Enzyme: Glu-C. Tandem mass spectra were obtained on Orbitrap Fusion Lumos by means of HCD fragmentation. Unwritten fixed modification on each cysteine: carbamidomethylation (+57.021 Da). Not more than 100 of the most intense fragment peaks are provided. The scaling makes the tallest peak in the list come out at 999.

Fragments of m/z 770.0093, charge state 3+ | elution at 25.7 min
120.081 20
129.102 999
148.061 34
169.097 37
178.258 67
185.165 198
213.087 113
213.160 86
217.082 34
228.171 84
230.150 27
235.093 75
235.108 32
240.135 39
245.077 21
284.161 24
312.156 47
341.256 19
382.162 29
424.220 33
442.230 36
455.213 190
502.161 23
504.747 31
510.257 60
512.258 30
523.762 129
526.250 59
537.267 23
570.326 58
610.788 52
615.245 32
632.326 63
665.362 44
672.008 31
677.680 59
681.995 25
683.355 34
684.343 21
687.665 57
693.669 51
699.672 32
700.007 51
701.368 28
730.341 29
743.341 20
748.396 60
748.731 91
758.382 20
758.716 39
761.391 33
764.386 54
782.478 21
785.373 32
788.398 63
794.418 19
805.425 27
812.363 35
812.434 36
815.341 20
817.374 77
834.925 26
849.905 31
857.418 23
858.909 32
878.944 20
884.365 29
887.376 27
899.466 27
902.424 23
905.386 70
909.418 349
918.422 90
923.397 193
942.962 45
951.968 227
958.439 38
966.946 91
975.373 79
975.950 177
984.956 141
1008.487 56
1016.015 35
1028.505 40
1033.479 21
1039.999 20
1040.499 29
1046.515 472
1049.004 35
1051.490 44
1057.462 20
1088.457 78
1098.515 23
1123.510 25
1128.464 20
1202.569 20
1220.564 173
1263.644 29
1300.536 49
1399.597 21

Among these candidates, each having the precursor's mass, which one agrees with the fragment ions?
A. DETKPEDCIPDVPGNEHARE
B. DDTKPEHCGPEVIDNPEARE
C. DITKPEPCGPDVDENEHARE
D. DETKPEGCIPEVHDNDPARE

A, which is DETKPEDCIPDVPGNEHARE.

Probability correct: 0.99
Fragment annotation: 148.061 -> y1, 512.258 -> y4, 812.363 -> y7, 909.418 -> y8, 455.213 -> y8^2, 1008.487 -> y9, 504.747 -> y9^2, 1123.510 -> y10, 1220.564 -> y11, 610.788 -> y11^2, 245.077 -> b2, 815.341 -> b7, 975.373 -> b8, 1088.457 -> b9, 1300.536 -> b11, 1399.597 -> b12, 217.082 -> a2